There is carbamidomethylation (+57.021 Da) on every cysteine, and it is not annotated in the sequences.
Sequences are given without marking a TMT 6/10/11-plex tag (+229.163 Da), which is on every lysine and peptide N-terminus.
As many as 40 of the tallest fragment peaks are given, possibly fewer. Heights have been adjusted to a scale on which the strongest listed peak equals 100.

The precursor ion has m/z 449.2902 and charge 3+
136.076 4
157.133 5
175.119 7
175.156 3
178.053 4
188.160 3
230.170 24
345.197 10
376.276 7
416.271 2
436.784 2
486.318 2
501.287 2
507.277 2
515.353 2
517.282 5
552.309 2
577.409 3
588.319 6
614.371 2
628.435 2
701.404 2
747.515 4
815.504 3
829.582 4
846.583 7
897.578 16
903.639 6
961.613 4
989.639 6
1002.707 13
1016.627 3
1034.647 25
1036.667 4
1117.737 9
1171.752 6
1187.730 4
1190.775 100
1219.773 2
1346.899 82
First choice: SAEAILKR, 90%
Chemical formula: C54[13C]8H110N14[15N]2O16; Intensity explained: 15%; Bonds covered: 4 of 7; Protein match: Rabankyrin-5 (ANKFY1, Q9P2R3); Precursor neutral mass: 1344.849 Da; Order taken from the database: S1-E3, L6-K7
Labelled peaks:
- 230.170: tag ion
- 175.119: y(1)
- 1171.752: b(7)
- 588.319: b(4)
- 517.282: b(3)
- 829.582: y(5)
- 628.435: y(3)-NH3
- 701.404: b(5)
- 515.353: y(2)-NH3

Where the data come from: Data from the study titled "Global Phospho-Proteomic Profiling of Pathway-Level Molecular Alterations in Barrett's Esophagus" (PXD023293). The sample is from Homo sapiens. Experimental condition: material: esophageal biopsy; multiplexed: Barrett's esophagus, paired adjacent normal and non-Barrett's control biopsies. enzyme=trypsin. Source instrument: Q Exactive HF-X. Fragment peaks have been charge-reduced to 1+ wherever their charge could be determined.